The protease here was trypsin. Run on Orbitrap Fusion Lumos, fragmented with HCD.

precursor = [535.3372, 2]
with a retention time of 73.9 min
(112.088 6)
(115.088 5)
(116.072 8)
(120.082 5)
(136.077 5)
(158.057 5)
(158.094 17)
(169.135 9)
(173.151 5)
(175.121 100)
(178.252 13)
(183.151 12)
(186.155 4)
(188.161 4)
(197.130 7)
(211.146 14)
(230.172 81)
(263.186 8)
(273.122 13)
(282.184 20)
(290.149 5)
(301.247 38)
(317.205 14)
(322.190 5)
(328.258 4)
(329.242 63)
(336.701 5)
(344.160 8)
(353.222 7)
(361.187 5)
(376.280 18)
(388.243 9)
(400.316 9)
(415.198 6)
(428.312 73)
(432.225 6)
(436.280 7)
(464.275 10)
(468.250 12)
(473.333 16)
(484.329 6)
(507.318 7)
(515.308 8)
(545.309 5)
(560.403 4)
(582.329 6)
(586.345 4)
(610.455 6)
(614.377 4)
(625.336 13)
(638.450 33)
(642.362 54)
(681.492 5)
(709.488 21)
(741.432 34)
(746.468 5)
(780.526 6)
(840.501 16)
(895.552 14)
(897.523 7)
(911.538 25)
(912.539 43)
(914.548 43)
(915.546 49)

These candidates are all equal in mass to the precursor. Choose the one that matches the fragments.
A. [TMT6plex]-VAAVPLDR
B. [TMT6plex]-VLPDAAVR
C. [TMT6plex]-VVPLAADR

C. Matching b and y ions: 6 for A, 4 for B and 13 for C.

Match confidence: near certain
Annotation:
m/z 112.088: imm(R-17)
m/z 158.094: y1-17
m/z 169.135: int(VP-28)
m/z 175.121: y1
m/z 183.151: int(PL-28)
m/z 197.130: int(VP)
m/z 211.146: int(PL)
m/z 230.172: cleaved tag
m/z 273.122: y2-17
m/z 282.184: int(PLA)
m/z 290.149: y2
m/z 301.247: a1
m/z 329.242: b1
m/z 344.160: y3-17
m/z 353.222: int(PLAA)
m/z 361.187: y3
m/z 400.316: a2
m/z 415.198: y4-17
m/z 428.312: b2
m/z 432.225: y4
m/z 468.250: int(PLAAD)
m/z 545.309: y5
m/z 610.455: a4
m/z 625.336: y6-17
m/z 638.450: b4
m/z 642.362: y6
m/z 681.492: a5
m/z 709.488: b5
m/z 741.432: y7
m/z 780.526: b6
m/z 895.552: b7